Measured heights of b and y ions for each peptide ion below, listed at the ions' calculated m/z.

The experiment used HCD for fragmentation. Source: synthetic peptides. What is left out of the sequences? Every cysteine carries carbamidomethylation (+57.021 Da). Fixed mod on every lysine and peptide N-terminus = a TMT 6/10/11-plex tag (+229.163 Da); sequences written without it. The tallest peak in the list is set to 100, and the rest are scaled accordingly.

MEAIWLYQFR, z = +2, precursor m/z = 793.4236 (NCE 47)
    175.119; 40% "y1"
    322.187; 10% "y2"
    361.211; 26% "b1"
    450.246; 6% "y3"
    490.253; 75% "b2"
    561.290; 100% "b3"
    613.309; 7% "y4"
    674.374; 77% "b4"
    726.393; 4% "y5"
    860.454; 20% "b5"
    912.473; 4% "y6"
    973.538; 4% "b6"
    1025.557; 2% "y7"
    1096.594; 3% "y8"
    1225.636; 2% "y9"

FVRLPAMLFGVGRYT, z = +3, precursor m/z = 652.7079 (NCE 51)
    120.066; 6% "y1"
    283.129; 17% "y2"
    316.708; 45% "b3²⁺"
    377.239; 100% "b1"
    421.776; 12% "b5²⁺"
    439.230; 3% "y3"
    457.295; 26% "b6²⁺"
    476.307; 59% "b2"
    496.251; 9% "y4"
    522.815; 36% "b7²⁺"
    579.357; 20% "b8²⁺"
    595.320; 3% "y5"
    632.408; 12% "b3"
    652.341; 26% "y6"
    652.891; 9% "b9²⁺"
    681.402; 15% "b10²⁺"
    759.447; 3% "b12²⁺"
    799.410; 15% "y7"
    912.494; 8% "y8"
    913.582; 5% "b6"
    1044.623; 11% "b7"
    1157.707; 5% "b8"
    1211.624; 6% "y11"

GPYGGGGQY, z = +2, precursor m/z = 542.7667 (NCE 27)
    182.081; 46% "y1"
    287.192; 4% "b1"
    310.140; 6% "y2"
    367.161; 2% "y3"
    538.226; 3% "y6"
    547.308; 46% "b3"
    604.329; 41% "b4"
    661.351; 65% "b5"
    718.372; 100% "b6"
    775.394; 75% "b7"
    903.452; 99% "b8"

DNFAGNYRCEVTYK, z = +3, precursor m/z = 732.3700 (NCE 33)
    320.697; 2% "y3²⁺"
    345.197; 100% "b1"
    376.276; 79% "y1"
    459.240; 48% "b2"
    539.339; 54% "y2"
    584.291; 27% "b8²⁺"
    592.818; 4% "y7²⁺"
    606.308; 42% "b3"
    640.387; 74% "y3"
    664.306; 5% "b9²⁺"
    674.350; 6% "y8²⁺"
    677.346; 35% "b4"
    728.827; 28% "b10²⁺"
    731.372; 3% "y9²⁺"
    734.367; 25% "b5"
    739.455; 39% "y4"
    759.882; 9% "y10²⁺"
    778.362; 6% "b11²⁺"
    795.401; 13% "y11²⁺"
    828.885; 9% "b12²⁺"
    848.410; 39% "b6"
    868.498; 13% "y5"
    868.935; 7% "y12²⁺"
    910.417; 5% "b13²⁺"
    925.956; 28% "y13²⁺"
    1011.473; 32% "b7"
    1028.528; 22% "y6"
    1456.648; 2% "b10"

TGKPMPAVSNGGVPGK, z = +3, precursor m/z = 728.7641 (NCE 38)
    265.679; 11% "y3²⁺"
    331.218; 5% "b1"
    376.276; 21% "y1"
    388.239; 2% "b2"
    421.779; 2% "b4²⁺"
    433.297; 11% "y2"
    487.299; 28% "b5²⁺"
    530.350; 100% "y3"
    535.825; 4% "b6²⁺"
    571.344; 45% "b7²⁺"
    620.878; 20% "b8²⁺"
    629.418; 4% "y4"
    686.440; 3% "y5"
    720.398; 2% "y13²⁺"
    721.416; 9% "b10²⁺"
    743.461; 9% "y6"
    745.497; 11% "b3"
    749.926; 9% "b11²⁺"
    778.437; 21% "b12²⁺"
    827.971; 5% "b13²⁺"
    857.504; 3% "y7"
    944.536; 7% "y8"
    973.591; 5% "b5"
    1141.680; 2% "b7"
    1211.695; 2% "y11"

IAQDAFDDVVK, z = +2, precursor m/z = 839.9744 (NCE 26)
    343.254; 76% "b1"
    376.276; 86% "y1"
    414.291; 37% "b2"
    475.344; 32% "y2"
    542.350; 27% "b3"
    574.413; 89% "y3"
    657.377; 100% "b4"
    689.440; 66% "y4"
    728.414; 19% "b5"
    804.466; 15% "y5"
    875.482; 10% "b6"
    951.535; 11% "y6"
    990.509; 33% "b7"
    1022.572; 40% "y7"
    1105.536; 37% "b8"
    1137.599; 12% "y8"
    1204.605; 11% "b9"
    1265.657; 8% "y9"
    1303.673; 20% "b10"
    1336.695; 29% "y10"

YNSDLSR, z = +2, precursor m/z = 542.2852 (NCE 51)
    175.119; 100% "y1"
    262.151; 10% "y2"
    375.235; 42% "y3"
    393.234; 24% "b1"
    490.262; 5% "y4"
    507.276; 26% "b2"
    577.294; 4% "y5"
    594.308; 13% "b3"
    691.337; 9% "y6"
    709.335; 43% "b4"

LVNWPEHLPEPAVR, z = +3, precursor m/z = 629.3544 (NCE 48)
    175.119; 36% "y1"
    274.187; 4% "y2"
    343.254; 60% "b1"
    345.224; 3% "y3"
    442.277; 61% "y4"
    442.323; 31% "b2"
    553.303; 3% "b7²⁺"
    556.366; 100% "b3"
    571.320; 3% "y5"
    668.373; 39% "y6"
    742.445; 26% "b4"
    781.457; 7% "y7"
    918.516; 3% "y8"
    968.540; 8% "b6"

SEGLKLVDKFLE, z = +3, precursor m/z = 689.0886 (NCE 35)
    148.060; 3% "y1"
    317.202; 10% "b1"
    446.245; 15% "b2"
    487.308; 25% "b5²⁺"
    503.266; 4% "b3"
    543.850; 24% "b6²⁺"
    593.384; 31% "b7²⁺"
    616.350; 5% "b4"
    650.897; 100% "b8²⁺"
    725.458; 6% "y8²⁺"
    765.471; 49% "y4"
    782.000; 4% "y9²⁺"
    810.510; 20% "y10²⁺"
    875.032; 6% "y11²⁺"
    880.498; 17% "y5"
    979.566; 10% "y6"
    1092.650; 6% "y7"
    1300.788; 2% "b8"